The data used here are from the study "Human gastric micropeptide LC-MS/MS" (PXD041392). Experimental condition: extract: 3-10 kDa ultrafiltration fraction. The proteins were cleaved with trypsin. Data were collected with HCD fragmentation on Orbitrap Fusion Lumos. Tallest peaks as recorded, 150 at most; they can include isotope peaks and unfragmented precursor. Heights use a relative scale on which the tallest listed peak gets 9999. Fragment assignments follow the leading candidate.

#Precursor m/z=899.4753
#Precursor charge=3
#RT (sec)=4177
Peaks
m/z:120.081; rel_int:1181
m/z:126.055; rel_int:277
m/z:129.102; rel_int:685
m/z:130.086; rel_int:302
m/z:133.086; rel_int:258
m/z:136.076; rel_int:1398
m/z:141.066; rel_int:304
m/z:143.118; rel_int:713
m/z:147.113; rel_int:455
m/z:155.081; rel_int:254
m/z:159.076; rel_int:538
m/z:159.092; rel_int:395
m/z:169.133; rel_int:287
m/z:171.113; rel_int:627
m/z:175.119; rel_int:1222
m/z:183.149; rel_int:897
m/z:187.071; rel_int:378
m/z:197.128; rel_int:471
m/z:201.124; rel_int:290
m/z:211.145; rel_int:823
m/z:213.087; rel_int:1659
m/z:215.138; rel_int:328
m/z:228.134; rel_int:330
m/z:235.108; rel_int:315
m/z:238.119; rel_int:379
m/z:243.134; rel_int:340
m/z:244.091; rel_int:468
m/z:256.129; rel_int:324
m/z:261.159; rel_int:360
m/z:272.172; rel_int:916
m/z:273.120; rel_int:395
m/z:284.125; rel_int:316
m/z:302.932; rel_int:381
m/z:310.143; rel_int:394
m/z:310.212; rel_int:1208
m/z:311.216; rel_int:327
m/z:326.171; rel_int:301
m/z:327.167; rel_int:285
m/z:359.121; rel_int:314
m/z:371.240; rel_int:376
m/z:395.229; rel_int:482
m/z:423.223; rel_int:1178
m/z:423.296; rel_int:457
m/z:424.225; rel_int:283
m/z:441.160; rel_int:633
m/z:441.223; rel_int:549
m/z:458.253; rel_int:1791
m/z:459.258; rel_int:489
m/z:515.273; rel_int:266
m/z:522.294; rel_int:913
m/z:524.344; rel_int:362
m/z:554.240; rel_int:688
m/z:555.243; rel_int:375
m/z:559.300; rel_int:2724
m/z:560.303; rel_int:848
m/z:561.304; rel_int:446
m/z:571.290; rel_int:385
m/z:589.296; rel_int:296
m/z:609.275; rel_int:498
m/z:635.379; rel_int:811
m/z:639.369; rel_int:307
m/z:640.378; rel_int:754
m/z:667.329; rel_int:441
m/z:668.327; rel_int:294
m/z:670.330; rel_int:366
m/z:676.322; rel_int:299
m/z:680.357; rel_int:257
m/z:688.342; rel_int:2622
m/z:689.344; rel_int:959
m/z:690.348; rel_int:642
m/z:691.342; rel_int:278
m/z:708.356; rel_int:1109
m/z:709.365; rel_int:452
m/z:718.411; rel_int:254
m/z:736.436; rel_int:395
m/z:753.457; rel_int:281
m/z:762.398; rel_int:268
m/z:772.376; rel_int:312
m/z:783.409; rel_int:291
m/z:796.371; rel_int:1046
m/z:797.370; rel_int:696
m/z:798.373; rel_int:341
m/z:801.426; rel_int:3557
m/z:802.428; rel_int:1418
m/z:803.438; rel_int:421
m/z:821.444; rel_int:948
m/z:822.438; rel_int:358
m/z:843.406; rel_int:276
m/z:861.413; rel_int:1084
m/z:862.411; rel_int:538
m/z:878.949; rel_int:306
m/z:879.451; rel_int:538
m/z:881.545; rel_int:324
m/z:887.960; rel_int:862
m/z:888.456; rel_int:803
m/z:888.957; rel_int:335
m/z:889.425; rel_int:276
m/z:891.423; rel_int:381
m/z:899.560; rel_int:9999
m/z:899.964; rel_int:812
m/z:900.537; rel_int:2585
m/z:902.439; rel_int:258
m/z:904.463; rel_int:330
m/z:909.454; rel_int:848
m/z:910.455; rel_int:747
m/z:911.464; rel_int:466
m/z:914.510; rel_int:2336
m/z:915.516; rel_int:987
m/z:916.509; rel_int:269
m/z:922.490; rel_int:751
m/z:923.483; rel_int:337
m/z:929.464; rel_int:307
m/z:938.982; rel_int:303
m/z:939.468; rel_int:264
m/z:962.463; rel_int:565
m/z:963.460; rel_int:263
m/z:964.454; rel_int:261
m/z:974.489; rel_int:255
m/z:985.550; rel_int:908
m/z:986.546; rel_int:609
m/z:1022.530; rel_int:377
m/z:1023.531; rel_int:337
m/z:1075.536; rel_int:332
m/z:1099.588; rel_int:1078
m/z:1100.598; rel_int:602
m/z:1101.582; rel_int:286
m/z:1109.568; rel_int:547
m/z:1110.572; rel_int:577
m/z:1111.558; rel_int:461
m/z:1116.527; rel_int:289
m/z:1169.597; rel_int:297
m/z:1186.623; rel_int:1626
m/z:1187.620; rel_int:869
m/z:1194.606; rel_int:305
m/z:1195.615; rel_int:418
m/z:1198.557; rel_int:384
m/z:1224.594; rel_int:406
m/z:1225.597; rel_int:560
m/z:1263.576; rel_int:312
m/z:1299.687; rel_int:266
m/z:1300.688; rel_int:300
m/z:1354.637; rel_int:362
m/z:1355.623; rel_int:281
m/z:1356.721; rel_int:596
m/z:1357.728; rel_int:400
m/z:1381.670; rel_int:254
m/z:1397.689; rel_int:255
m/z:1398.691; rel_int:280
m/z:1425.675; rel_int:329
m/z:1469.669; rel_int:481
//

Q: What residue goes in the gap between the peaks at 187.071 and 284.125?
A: Difference 97.054, in line with proline (P) (residue mass 97.053).

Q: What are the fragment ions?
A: 175.119 (y1 +R), 458.253 (y3 +PW), 559.300 (y4 +T), 688.342 (y5 +E), 801.426 (y6 +L), 914.510 (y7 +L), 985.550 (y8 +A), 1099.588 (y9 +N), 1186.623 (y10 +S), 1356.721 (y12 +GL), 887.960 (y16 2+), 187.071 (b2 +GE), 284.125 (b3 +P), 708.356 (b7), 821.444 (b8 +L), 922.490 (b9 +T), 1397.689 (b14), 441.223 (y3-NH3), 670.330 (y5-H2O), 783.409 (y6-H2O), 1169.597 (y10-NH3), 878.949 (y16-H2O 2+), 879.451 (y16-NH3 2+), 159.076 (a2), 256.129 (a3), 680.357 (a7), 143.118 (GL-CO internal), 155.081 (PG internal), 171.113 (GL internal), 183.149 (PI-CO internal), 197.128 (LT-H2O internal), 201.124 (LS internal), 211.145 (PI internal), 213.087 (PD internal), 215.138 (LT internal), 243.134 (LE internal), 273.120 (SNA internal), 310.212 (PIV internal), 326.171 (DPI internal), 423.223 (PDPI internal), 423.296 (PIVL internal), 522.294 (PDPIV internal), 524.344 (PIVLT internal), 589.296 (PGTYGL internal), 635.379 (PDPIVL internal), 136.076 (immonium Y), 159.092 (immonium W), 311.216 (PIV internal isotope), 424.225 (PDPI internal isotope), 459.258 (y3 isotope), 560.303 (y4 isotope), 561.304 (y4 2nd isotope), 689.344 (y5 isotope), 690.348 (y5 2nd isotope), 709.365 (b7 isotope), 802.428 (y6 isotope), 803.438 (y6 2nd isotope), 888.456 (y16 2+ isotope), 888.957 (y16 2+ 2nd isotope), 915.516 (y7 isotope), 986.546 (y8 isotope), 1100.598 (y9 isotope), 1187.620 (y10 isotope), 1357.728 (y12 isotope), 1398.691 (b14 isotope)

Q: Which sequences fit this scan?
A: GEPDPIVLTPGTYGLSNALLETPWR (99%)

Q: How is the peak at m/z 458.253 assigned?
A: Peak at m/z 458.253, assigned y3: the last 3 residues (PWR), charge 1+.

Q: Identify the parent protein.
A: Transport and Golgi organization protein 2 homolog (TANGO2, Q6ICL3), residues 141 to 165.

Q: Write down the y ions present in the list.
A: y1, y3, y4, y5, y6, y7, y8, y9, y10, y12 and y16.

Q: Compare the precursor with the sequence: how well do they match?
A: Calc. m/z 899.4692, error +6.8 ppm.